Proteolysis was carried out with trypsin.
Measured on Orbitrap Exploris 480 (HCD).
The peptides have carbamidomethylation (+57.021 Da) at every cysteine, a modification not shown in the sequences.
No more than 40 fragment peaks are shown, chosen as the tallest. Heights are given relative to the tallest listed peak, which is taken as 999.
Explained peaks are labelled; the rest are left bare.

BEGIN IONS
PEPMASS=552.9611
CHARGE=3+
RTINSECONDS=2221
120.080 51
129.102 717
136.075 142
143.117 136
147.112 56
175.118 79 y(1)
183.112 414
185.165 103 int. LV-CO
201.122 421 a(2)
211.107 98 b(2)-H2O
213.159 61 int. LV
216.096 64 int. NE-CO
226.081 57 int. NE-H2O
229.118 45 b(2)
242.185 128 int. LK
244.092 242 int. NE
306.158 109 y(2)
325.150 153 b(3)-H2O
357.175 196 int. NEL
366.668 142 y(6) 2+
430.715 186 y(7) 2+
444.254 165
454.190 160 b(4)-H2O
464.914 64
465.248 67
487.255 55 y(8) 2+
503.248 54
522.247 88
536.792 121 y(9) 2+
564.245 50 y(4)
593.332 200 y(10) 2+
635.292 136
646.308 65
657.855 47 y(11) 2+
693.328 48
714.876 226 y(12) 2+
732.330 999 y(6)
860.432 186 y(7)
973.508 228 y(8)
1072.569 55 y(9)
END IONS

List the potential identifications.
EVNELVLKPAEEMR (firm)

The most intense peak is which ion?
mz=732.330; ion=y(6); description=the last 6 residues (PAEEMR), charge 1+

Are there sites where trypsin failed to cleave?
None were missed.

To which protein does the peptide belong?
Ubiquitin carboxyl-terminal hydrolase 14 (usp-14, Q17361), residues 122 to 135.

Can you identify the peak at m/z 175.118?
mz=175.118; ion=y(1); description=the last residue (R), charge 1+